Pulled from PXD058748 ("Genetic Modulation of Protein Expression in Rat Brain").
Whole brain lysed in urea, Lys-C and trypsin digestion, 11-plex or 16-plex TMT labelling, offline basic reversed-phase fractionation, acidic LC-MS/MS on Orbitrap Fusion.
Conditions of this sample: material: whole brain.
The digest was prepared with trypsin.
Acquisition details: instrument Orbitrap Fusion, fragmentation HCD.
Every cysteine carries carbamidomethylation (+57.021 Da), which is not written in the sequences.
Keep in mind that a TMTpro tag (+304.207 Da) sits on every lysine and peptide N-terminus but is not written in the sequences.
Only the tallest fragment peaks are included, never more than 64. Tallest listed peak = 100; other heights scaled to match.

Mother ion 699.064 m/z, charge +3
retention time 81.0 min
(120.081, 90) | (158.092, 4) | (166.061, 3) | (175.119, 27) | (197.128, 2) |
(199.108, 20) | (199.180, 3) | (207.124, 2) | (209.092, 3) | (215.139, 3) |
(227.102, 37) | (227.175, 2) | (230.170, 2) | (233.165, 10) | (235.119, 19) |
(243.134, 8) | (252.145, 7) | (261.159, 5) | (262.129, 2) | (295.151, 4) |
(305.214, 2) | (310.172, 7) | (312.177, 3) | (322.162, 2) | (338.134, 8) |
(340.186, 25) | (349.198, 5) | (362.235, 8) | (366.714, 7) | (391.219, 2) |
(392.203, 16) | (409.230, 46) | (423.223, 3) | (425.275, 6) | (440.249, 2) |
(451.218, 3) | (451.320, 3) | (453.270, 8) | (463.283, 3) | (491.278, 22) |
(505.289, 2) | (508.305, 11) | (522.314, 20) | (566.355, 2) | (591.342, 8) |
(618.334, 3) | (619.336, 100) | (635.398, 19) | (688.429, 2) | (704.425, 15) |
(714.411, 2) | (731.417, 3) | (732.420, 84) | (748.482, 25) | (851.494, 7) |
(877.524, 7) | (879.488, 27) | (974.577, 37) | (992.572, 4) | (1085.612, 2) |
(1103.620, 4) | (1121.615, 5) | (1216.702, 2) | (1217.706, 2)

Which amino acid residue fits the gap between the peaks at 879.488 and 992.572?
A difference of 113.084 is observed; it matches leucine or isoleucine (L/I), residue mass 113.084.

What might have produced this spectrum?
* GEQLFLEPELIIPHR (0.99)

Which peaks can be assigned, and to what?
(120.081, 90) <Imm-F> | (158.092, 4) <y1-NH3> | (166.061, 3) <unassigned> | (175.119, 27) <y1> | (197.128, 2) <unassigned> |
(199.108, 20) <int EP-CO> | (199.180, 3) <int LI-CO> | (207.124, 2) <int PH-CO> | (209.092, 3) <int EP-H2O> | (215.139, 3) <int LE-CO> |
(227.102, 37) <int EP> | (227.175, 2) <int LI> | (230.170, 2) <unassigned> | (233.165, 10) <int LF-CO> | (235.119, 19) <int PH> |
(243.134, 8) <int LE> | (252.145, 7) <unassigned> | (261.159, 5) <int LF> | (262.129, 2) <unassigned> | (295.151, 4) <y2-NH3> |
(305.214, 2) <tag ion> | (310.172, 7) <unassigned> | (312.177, 3) <y2> | (322.162, 2) <unassigned> | (338.134, 8) <unassigned> |
(340.186, 25) <int LEP> | (349.198, 5) <unassigned> | (362.235, 8) <b1> | (366.714, 7) <unassigned> | (391.219, 2) <y3-H2O> |
(392.203, 16) <y3-NH3> | (409.230, 46) <y3> | (423.223, 3) <unassigned> | (425.275, 6) <unassigned> | (440.249, 2) <unassigned> |
(451.218, 3) <unassigned> | (451.320, 3) <unassigned> | (453.270, 8) <int PELI> | (463.283, 3) <a2> | (491.278, 22) <b2> |
(505.289, 2) <y4-NH3> | (508.305, 11) <unassigned> | (522.314, 20) <y4> | (566.355, 2) <int PELII> | (591.342, 8) <a3> |
(618.334, 3) <unassigned> | (619.336, 100) <b3> | (635.398, 19) <y5> | (688.429, 2) <unassigned> | (704.425, 15) <a4> |
(714.411, 2) <b4-H2O> | (731.417, 3) <unassigned> | (732.420, 84) <b4> | (748.482, 25) <y6> | (851.494, 7) <a5> |
(877.524, 7) <y7> | (879.488, 27) <b5> | (974.577, 37) <y8> | (992.572, 4) <b6> | (1085.612, 2) <y9-H2O> |
(1103.620, 4) <y9> | (1121.615, 5) <b7> | (1216.702, 2) <y10> | (1217.706, 2) <y10 iso1>

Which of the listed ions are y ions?
y1, y2, y3, y4, y5, y6, y7, y8, y9 and y10.